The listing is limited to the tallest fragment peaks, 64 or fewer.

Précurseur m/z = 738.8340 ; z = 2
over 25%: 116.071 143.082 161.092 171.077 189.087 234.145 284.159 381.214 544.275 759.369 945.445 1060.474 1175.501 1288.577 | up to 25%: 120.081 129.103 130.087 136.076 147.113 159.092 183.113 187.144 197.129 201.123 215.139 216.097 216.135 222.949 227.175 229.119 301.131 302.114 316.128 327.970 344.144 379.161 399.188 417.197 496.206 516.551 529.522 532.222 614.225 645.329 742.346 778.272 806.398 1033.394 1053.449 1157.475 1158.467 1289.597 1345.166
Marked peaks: y9 (1175.501), y8 (1060.474), b2 (189.087), y3 (381.214), y2 (234.145), y7 (945.445), a2 (161.092), y4 (544.275), y6 (759.369), b3-H2O (284.159), y10 (1288.577), b2-H2O (171.077), y5 (645.329), int TL-CO (187.144), y1 (147.113), W immonium (159.092), y1-H2O (129.103), int LD (229.119), int LDD (344.144), F immonium (120.081), y2-H2O (216.135), int LD-CO (201.123), y6-NH3 (742.346), int TL (215.139), y1-NH3 (130.087), int TL-H2O (197.129), y9-NH3 (1158.467), Y immonium (136.076), b4-H2O (399.188), int NTY (379.161), int NT (216.097), int DW (302.114), b4 (417.197), int WN (301.131), b5 (532.222)
Candidate: STLDDWNTYFSK
Certainty: 99%
Elemental formula: C67H93N15O23 | Calculated monoisotopic mass: 1475.6569 Da | Share of listed intensity explained: 85% | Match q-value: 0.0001 | Protein: Cytochrome b5 heme-binding domain-containing protein (BJF96_g7278, A0A2J8CLS5) | Protein's organism: Verticillium dahliae | Measured neutral mass: 1475.653 Da

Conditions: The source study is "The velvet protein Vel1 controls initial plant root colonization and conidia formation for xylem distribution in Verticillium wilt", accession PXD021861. Source species: Verticillium dahliae JR2. Proteolysis was carried out with trypsin. Instrument: Q Exactive HF. These are deconvoluted peaks, so an ion of higher charge, the precursor included, can appear at its 1+ m/z.